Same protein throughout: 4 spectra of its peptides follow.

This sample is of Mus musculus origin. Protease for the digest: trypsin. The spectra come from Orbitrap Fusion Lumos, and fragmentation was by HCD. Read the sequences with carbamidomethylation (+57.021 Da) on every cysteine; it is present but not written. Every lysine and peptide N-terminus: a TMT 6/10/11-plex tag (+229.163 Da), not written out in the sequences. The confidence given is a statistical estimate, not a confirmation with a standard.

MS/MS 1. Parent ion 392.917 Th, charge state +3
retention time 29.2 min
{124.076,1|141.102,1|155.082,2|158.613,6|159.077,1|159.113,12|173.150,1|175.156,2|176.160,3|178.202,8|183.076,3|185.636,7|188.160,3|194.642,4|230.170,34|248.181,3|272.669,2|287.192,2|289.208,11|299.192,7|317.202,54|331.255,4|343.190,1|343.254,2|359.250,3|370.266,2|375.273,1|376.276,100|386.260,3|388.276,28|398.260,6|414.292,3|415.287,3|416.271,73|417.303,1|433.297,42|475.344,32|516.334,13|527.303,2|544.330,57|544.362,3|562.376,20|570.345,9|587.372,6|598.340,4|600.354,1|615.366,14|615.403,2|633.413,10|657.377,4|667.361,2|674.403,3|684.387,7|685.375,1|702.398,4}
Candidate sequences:
1. SVQASVK, 0.99
Fragment matches: y1+ = 376.276, y2+ = 475.344, y3+ = 562.376, y4+ = 633.413, b1+ = 317.202, b2+ = 416.271, b3+ = 544.330, b4+ = 615.366, b5+ = 702.398, y1-NH3+ = 359.250, y3-H2O+ = 544.362, y4-H2O+ = 615.403, b2-H2O+ = 398.260, b3-NH3+ = 527.303, b4-NH3+ = 598.340, b5-H2O+ = 684.387, b5-NH3+ = 685.375, a1+ = 289.208, a2+ = 388.276, a3+ = 516.334, a4+ = 587.372, a5+ = 674.403, int(AS) = 159.077, whole tag = 230.170

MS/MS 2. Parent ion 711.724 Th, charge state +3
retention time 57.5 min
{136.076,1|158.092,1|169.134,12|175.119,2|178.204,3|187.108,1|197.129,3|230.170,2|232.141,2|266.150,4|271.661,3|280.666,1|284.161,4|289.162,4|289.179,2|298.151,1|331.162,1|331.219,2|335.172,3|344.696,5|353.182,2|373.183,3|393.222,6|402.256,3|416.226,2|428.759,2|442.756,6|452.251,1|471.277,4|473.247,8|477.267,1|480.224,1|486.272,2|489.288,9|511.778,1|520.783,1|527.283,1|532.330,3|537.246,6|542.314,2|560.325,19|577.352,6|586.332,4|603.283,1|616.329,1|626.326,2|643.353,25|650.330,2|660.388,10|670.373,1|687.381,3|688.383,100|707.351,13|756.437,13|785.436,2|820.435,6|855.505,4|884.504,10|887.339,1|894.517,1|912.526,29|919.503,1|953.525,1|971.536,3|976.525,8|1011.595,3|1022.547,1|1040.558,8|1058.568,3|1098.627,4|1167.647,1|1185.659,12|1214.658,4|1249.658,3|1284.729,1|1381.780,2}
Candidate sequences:
1. TASAQPVSSVGVLGLGTM(+15.99)GR, 0.99
Fragment matches: y1+ = 175.119, y2+ = 232.141, y4+ = 480.224, y5+ = 537.246, y6+ = 650.330, y7+ = 707.351, y8+ = 820.435, y9+ = 919.503, y10+ = 976.525, y13+ = 1249.658, b1+ = 331.219, b2+ = 402.256, b3+ = 489.288, b4+ = 560.325, b5+ = 688.383, b6+ = 785.436, b7+ = 884.504, b8+ = 971.536, b9+ = 1058.568, b11+ = 1214.658, y1-NH3+ = 158.092, y4-CH4SO+ = 416.226, y5-CH4SO+ = 473.247, y6-CH4SO+ = 586.332, y7-CH4SO+ = 643.353, y8-CH4SO+ = 756.437, y9-CH4SO+ = 855.505, y10-CH4SO+ = 912.526, y11-CH4SO+ = 1011.595, y12-CH4SO+ = 1098.627, y13-CH4SO+ = 1185.659, y13-H2O++ = 616.329, y14-CH4SO+ = 1284.729, y15-CH4SO+ = 1381.780, b3-H2O+ = 471.277, b4-H2O+ = 542.314, b5-H2O+ = 670.373, b8-H2O+ = 953.525, b9-H2O+ = 1040.558, a4+ = 532.330, a5+ = 660.388, int(PV-CO) = 169.134, int(VS) = 187.108, int(PV) = 197.129, int(PVS-H2O) = 266.150, int(PVS) = 284.161, int(SSVG) = 331.162, int(PVSSVG) = 527.283, whole tag = 230.170

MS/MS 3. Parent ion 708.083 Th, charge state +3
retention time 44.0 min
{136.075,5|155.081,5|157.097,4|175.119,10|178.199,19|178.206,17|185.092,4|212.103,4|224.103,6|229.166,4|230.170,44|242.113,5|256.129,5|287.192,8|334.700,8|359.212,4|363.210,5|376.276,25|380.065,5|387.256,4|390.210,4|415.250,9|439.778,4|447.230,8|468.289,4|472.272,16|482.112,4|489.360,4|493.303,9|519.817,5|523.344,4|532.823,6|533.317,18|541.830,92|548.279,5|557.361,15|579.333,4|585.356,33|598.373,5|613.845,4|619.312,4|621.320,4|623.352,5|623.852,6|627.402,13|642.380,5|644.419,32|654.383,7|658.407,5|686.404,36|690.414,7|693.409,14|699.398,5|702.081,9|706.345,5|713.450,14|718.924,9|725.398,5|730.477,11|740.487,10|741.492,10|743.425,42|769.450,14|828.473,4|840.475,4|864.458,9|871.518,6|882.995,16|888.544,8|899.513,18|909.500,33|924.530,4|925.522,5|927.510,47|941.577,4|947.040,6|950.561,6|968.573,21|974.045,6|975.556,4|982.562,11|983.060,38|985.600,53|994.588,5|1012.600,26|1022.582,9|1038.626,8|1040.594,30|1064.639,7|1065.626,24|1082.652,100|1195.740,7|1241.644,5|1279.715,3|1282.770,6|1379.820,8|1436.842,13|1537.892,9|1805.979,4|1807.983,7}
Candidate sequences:
1. GQGLTGPSLPPGTPTRK, 0.99
Fragment matches: y1+ = 376.276, y4+ = 730.477, y6+ = 888.544, y7+ = 985.600, y7++ = 493.303, y8+ = 1082.652, y8++ = 541.830, y9+ = 1195.740, y9++ = 598.373, y10+ = 1282.770, y11+ = 1379.820, y11++ = 690.414, y12+ = 1436.842, y12++ = 718.924, y13+ = 1537.892, y13++ = 769.450, b1+ = 287.192, b2+ = 415.250, b3+ = 472.272, b4+ = 585.356, b5+ = 686.404, b6+ = 743.425, b7+ = 840.475, b8+ = 927.510, b9+ = 1040.594, y4-NH3+ = 713.450, y6-NH3+ = 871.518, y7-NH3+ = 968.573, y8-H2O+ = 1064.639, y8-NH3+ = 1065.626, y8-H2O++ = 532.823, y8-NH3++ = 533.317, b8-H2O+ = 909.500, b9-H2O+ = 1022.582, a2+ = 387.256, a4+ = 557.361, a5+ = 658.407, a8+ = 899.513, a9+ = 1012.600, precursor-H2O+++ = 702.081, int(GP) = 155.081, int(PS-CO) = 157.097, int(PS) = 185.092, int(GPS-H2O) = 224.103, int(GPS) = 242.113, int(TGP) = 256.129, whole tag = 230.170

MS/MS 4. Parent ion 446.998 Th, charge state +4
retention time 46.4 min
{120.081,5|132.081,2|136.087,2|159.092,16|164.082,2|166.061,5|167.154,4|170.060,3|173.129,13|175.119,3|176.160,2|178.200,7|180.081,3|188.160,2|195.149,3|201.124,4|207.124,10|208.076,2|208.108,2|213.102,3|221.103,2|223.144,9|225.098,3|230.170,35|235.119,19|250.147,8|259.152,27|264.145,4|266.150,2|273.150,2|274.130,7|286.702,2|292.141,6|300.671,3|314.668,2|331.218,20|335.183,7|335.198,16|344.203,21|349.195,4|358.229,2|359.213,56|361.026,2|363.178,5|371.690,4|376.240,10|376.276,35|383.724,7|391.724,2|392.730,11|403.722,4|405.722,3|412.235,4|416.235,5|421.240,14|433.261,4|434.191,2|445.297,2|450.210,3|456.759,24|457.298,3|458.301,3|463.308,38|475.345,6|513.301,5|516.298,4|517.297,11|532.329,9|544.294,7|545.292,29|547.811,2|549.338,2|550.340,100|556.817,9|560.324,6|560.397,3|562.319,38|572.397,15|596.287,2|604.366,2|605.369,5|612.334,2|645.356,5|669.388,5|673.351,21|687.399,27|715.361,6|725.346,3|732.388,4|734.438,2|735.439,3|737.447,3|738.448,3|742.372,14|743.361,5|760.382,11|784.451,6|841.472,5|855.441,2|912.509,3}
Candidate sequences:
1. EWQSLAGPHSSK, 0.99
Fragment matches: y1+ = 376.276, y2+ = 463.308, y3+ = 550.340, y4+ = 687.399, y4++ = 344.203, y5+ = 784.451, y5++ = 392.730, y6+ = 841.472, y6++ = 421.240, y7+ = 912.509, y7++ = 456.759, y8++ = 513.301, y9++ = 556.817, b1+ = 359.213, b2+ = 545.292, b3+ = 673.351, b4+ = 760.382, y2-H2O+ = 445.297, y3-H2O+ = 532.329, y4-H2O+ = 669.388, y4-H2O++ = 335.198, y5-H2O++ = 383.724, y6-H2O++ = 412.235, y9-H2O++ = 547.811, y10-NH3++ = 612.334, b4-H2O+ = 742.372, b4-NH3+ = 743.361, a1+ = 331.218, a2+ = 517.297, a3+ = 645.356, a4+ = 732.388, int(SL-CO) = 173.129, int(SL) = 201.124, int(PH-CO) = 207.124, int(HS) = 225.098, int(PH) = 235.119, int(GPH) = 292.141, int(AGPH) = 363.178, W immonium = 159.092, whole tag = 230.170

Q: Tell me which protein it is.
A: Peroxisomal bifunctional enzyme (Ehhadh, Q9DBM2).

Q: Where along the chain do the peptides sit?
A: SVQASVK (234-240), TASAQPVSSVGVLGLGTMGR (289-308), GQGLTGPSLPPGTPTRK (531-547), EWQSLAGPHSSK (706-717).

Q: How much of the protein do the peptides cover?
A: That is 56 of 718 residues, so 8%.